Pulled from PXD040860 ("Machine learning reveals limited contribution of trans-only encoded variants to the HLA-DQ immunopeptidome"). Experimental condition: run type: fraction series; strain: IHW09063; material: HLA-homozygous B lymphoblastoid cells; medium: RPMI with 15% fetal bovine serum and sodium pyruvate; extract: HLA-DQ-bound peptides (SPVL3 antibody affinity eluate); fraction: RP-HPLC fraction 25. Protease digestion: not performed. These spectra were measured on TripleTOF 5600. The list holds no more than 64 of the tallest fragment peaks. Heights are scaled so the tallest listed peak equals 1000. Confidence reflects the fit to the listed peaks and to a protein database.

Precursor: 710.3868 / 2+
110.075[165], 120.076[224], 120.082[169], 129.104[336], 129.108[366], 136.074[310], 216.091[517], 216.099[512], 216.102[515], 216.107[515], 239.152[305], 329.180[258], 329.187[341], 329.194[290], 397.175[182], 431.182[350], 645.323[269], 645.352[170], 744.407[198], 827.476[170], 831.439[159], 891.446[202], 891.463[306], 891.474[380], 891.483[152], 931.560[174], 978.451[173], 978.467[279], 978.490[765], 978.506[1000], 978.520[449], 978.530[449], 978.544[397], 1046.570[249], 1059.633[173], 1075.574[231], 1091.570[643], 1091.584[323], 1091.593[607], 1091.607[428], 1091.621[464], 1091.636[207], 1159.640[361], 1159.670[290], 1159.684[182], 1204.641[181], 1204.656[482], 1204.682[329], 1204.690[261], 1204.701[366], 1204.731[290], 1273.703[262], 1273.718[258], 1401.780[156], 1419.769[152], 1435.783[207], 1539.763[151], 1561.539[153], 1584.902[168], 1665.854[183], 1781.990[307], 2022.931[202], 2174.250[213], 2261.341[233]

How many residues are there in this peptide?
It has 12 residues.

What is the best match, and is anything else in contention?
SQLLSFVRDLNQ
Conf.: confident, 99%

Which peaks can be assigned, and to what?
- 645.32: y5
- 744.41: y6
- 891.46: y7
- 978.51: y8
- 1091.58: y9
- 1204.66: y10
- 216.10: b2
- 329.18: b3
- 931.56: b8
- 1046.57: b9
- 1159.64: b10
- 1273.70: b11
- 1419.77: parent
- 120.08: F immonium

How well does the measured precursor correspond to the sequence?
We calculate m/z 710.3832, so the error is +5.1 ppm.

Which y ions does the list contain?
y5, y6, y7, y8, y9 and y10.